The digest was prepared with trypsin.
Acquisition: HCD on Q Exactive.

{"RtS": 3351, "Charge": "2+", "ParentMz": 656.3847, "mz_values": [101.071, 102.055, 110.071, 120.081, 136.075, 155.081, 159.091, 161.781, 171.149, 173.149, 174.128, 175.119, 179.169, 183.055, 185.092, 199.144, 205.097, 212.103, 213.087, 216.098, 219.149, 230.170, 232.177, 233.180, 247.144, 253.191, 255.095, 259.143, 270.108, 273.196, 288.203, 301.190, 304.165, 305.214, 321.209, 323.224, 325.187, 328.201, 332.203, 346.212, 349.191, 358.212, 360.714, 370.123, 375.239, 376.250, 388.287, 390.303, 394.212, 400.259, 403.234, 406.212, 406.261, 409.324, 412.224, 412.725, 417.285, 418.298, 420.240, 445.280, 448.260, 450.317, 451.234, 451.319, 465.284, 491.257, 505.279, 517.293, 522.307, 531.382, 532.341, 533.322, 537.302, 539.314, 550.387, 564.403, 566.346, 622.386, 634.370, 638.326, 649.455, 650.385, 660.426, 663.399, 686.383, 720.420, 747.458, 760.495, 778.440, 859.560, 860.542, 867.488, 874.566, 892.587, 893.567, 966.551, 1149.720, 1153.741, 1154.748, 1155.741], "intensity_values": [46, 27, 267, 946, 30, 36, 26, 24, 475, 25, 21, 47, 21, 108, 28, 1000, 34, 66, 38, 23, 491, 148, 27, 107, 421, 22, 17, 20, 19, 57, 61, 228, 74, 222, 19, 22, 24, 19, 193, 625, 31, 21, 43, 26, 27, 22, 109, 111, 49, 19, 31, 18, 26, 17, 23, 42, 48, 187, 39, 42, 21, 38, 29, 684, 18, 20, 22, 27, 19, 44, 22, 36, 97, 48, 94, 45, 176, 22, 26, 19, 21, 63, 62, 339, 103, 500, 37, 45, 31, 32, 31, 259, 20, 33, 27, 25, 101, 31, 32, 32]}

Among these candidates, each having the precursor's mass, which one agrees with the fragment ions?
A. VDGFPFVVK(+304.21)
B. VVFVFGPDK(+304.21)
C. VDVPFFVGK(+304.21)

B, peptide VVFVFGPDK(+304.21).

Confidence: very strong, 99%
Assigned peaks: 120.081 is imm(F); 155.081 is int(GP); 171.149 is a2; 185.092 is int(PD-CO); 199.144 is b2; 205.097 is int(FG); 213.087 is int(PD); 219.149 is int(VF-CO); 247.144 is int(VF); 270.108 is int(GPD); 304.165 is int(VFG); 305.214 is tag ion; 328.201 is b3-H2O; 346.212 is b3; 360.714 is y4²⁺; 394.212 is int(FVF); 417.285 is a4; 445.280 is b4; 451.234 is int(FVFG); 451.319 is y1; 566.346 is y2; 663.399 is y3; 720.420 is y4; 867.488 is y5; 966.551 is y6